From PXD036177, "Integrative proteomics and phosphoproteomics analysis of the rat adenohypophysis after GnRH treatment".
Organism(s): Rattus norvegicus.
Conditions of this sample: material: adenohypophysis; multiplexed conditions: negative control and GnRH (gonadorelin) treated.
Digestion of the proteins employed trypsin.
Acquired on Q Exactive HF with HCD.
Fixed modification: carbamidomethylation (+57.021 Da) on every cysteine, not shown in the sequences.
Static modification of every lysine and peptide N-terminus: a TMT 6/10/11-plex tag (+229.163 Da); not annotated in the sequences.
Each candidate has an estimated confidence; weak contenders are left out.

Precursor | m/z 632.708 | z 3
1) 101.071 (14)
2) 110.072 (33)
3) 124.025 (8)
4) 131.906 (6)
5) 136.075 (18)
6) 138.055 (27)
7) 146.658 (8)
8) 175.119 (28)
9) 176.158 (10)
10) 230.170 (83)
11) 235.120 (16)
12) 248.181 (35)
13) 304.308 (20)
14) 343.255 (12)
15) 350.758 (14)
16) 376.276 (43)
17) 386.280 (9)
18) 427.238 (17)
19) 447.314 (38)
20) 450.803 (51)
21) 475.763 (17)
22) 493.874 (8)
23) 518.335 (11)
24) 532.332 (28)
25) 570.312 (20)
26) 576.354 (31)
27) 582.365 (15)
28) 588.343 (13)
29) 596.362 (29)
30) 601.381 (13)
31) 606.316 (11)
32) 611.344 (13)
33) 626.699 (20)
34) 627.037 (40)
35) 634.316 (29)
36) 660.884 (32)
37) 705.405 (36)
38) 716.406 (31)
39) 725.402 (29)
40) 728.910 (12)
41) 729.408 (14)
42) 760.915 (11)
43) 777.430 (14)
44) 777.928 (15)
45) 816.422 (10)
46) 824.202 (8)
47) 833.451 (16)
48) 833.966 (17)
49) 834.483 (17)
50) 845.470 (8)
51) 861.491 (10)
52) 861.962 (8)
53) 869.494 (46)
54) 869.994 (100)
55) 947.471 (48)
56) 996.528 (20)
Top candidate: LKAEYQEEAK, 99%
Mods: only the fixed ones | Elemental formula: C77[13C]12H145N16[15N]3O25 | Monoisotopic mass: 1895.0973 Da | Intensity explained: 50% | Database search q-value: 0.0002 | Protein's organism: Rattus norvegicus | Order not fixed by the main ion series: none
Explained peaks: [(230.170, "intact tag"), (450.803, "b(4)²⁺"), (376.276, "y(1)"), (627.037, "p-NH3³⁺"), (447.314, "y(2)"), (705.405, "y(4)"), (660.884, "b(7)²⁺"), (716.406, "b(8)-H2O²⁺"), (576.354, "y(3)"), (596.362, "b(6)²⁺"), (725.402, "b(8)²⁺"), (532.332, "b(5)²⁺"), (626.699, "p-H2O³⁺"), (996.528, "y(6)"), (136.075, "immonium Y"), (833.451, "y(5)"), (777.928, "y(9)²⁺ M+1"), (350.758, "b(2)²⁺"), (777.430, "y(9)²⁺"), (101.071, "immonium Q"), (343.255, "b(1)"), (760.915, "b(9)²⁺"), (816.422, "y(5)-NH3"), (386.280, "b(3)²⁺")]